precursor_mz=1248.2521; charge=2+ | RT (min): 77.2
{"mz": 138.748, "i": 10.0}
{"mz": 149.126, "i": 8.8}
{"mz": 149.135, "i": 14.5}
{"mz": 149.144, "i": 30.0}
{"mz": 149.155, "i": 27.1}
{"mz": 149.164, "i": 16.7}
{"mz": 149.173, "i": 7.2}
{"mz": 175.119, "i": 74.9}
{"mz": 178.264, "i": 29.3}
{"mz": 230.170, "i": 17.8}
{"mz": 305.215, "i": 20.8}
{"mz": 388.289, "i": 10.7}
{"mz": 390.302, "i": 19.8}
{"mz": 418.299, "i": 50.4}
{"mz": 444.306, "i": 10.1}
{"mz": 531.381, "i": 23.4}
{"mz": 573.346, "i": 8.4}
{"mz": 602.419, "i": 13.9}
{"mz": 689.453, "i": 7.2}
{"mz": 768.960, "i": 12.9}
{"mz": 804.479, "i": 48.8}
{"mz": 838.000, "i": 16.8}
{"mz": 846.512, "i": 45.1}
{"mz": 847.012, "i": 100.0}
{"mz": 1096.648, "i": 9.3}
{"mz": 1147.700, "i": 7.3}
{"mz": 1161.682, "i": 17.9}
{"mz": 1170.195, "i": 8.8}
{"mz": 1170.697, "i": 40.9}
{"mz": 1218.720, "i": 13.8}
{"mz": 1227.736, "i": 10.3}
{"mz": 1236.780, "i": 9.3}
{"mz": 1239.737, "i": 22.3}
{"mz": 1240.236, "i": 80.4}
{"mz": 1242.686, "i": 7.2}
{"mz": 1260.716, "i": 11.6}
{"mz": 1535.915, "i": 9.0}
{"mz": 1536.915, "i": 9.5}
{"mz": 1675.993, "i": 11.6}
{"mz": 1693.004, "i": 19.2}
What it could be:
1. (tmtpro)-ILASDK(tmtpro)PYILAEELRR (0.99)
Elemental formula: C101[13C]14H193N25[15N]4O31
Explained intensity: 41%
Backbone bonds with an ion: 9 of 15
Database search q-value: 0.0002
Protein: Alpha-actinin-2 (Actn2, Q9JI91)
Position in protein: 837-852
Organism: Mus musculus
Measured neutral mass: 2494.490 Da
Order not shown by the fragments: P7-E12, L14-R15
Fragment assignments:
175.119 → y1
418.299 → b1
804.479 → b5
846.512 → y11(2+)
531.381 → b2
1239.737 → prec-NH3(2+)
305.215 → whole tag
390.302 → a1
838.000 → y11-NH3(2+)
602.419 → b3
444.306 → y3
1236.780 → b6
573.346 → y4
1242.686 → y10-NH3
689.453 → b4

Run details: The sample was obtained from Mus musculus. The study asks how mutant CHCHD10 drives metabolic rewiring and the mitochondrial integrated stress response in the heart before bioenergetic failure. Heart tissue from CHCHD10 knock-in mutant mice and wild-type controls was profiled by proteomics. The sample: material: heart. Protein cleavage by trypsin. Tandem mass spectra were obtained on Orbitrap Fusion Lumos by means of HCD fragmentation.